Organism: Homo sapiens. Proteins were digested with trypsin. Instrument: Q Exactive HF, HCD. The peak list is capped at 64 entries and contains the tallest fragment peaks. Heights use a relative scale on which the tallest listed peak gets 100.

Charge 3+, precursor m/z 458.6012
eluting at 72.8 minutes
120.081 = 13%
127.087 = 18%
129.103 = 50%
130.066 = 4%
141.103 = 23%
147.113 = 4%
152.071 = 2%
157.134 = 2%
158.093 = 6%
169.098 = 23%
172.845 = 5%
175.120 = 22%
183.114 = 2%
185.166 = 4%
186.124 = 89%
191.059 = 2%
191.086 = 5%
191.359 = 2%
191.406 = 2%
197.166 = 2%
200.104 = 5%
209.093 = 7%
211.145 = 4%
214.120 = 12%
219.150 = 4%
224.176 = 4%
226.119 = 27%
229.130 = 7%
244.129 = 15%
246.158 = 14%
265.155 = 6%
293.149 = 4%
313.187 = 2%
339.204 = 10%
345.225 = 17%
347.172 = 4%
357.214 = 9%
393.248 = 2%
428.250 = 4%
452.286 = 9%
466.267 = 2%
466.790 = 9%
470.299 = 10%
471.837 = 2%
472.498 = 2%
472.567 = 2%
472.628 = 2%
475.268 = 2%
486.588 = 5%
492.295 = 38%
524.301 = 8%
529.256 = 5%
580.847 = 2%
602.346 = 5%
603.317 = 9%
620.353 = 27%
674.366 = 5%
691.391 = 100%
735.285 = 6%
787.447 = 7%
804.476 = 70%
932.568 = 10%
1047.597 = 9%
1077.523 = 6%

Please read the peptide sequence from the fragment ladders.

The precursor, m/z 458.6012 with charge state 3+, has neutral mass 1372.782 Da.

For the y series, read from the C-terminus and start from water plus a proton (19.018):
y1 175.120: +156.102 = R
y2 246.158: +71.038 = A
y3 345.225: +99.067 = V
y4 492.295: +147.070 = F
y5 620.353: +128.058 = Q
y6 691.391: +71.038 = A
y7 804.476: +113.085 = L/I
y8 932.568: +128.092 = K
y9 1047.597: +115.029 = D
How far from the last y ion to MH+? 326.19 = residues left unassigned

Putting the steps together: <326.19>DKLAQFVAR. This is not a full sequence. Leu and Ile weigh the same, so both are written L.

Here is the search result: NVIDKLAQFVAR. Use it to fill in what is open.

326.19 Da is NVI, whose residues add up to 326.195.
Peptide mass: 1372.783 Da (calculated).

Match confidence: 99%
Peak identities:
175.120 y1
246.158 y2
345.225 y3
492.295 y4
620.353 y5
691.391 y6
804.476 y7
932.568 y8
466.790 y8²⁺
1047.597 y9
524.301 y9²⁺
580.847 y10²⁺
214.120 b2
158.093 y1-NH3
229.130 y2-NH3
475.268 y4-NH3
674.366 y6-NH3
787.447 y7-NH3
186.124 a2
200.104 internal AQ
244.129 internal DK
313.187 internal LAQ
347.172 internal AQF
357.214 internal IDK
428.250 internal DKLA
470.299 internal IDKL
120.081 immonium F